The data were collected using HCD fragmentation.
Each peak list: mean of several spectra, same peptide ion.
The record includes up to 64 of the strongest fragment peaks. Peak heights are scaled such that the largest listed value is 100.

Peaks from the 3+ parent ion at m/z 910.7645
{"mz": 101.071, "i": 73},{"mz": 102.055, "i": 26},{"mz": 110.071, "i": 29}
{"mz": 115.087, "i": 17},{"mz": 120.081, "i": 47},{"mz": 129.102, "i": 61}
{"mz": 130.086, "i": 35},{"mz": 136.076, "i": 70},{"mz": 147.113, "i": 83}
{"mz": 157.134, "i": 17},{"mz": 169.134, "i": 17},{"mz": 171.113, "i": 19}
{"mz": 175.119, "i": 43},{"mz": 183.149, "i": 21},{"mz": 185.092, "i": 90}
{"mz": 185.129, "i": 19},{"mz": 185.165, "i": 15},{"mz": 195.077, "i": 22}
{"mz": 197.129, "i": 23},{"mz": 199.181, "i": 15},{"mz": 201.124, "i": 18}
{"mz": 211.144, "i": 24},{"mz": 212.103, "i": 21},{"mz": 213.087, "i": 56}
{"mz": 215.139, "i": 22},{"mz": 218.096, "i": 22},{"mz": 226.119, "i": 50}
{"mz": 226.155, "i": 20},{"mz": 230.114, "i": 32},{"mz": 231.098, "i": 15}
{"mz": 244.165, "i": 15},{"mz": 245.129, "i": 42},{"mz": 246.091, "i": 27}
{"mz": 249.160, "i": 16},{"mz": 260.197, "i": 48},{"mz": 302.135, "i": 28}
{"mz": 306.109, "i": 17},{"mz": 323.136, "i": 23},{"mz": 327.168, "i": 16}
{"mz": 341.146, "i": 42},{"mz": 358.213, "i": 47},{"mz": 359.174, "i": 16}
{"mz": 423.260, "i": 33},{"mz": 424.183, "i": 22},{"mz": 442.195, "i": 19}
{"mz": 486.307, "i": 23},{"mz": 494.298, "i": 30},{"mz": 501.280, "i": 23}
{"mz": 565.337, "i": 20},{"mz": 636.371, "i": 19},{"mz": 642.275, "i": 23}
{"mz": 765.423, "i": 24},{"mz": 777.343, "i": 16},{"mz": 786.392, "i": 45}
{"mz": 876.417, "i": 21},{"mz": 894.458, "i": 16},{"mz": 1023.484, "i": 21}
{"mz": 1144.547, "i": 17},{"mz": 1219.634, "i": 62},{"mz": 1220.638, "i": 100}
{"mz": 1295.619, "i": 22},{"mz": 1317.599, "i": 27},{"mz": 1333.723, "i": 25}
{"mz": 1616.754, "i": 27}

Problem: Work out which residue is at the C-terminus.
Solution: Lysine (K)

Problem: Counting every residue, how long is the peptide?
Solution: Length: 26 residues.

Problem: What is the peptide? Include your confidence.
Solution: DPQTEAIVM(+15.99)IGEIGGSAEEEAAAYIK with a sodium ion in place of a proton (+21.982 Da); the site is not settled, 0.99

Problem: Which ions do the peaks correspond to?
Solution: y1 +K 147.113 | y2 +I 260.197 | y3 +Y 423.260 | y4 +A 494.298 | y5 +A 565.337 | y6 +A 636.371 | y7 +E 765.423 | y8 +E 894.458 | y13 1295.619 | y16 +GE(+21.98)I 1616.754 | b2 +DP 213.087 | b3 +Q 341.146 | b4 +T 442.195 | b6 +EA 642.275 | y1-H2O 129.102 | y1-NH3 130.086 | b2-H2O 195.077 | b3-H2O 323.136 | b4-H2O 424.183 | a2 185.092 | internal-TEA 302.135 | internal-PQT 327.168 | imm. Q 101.071 | imm. E 102.055 | imm. Y 136.076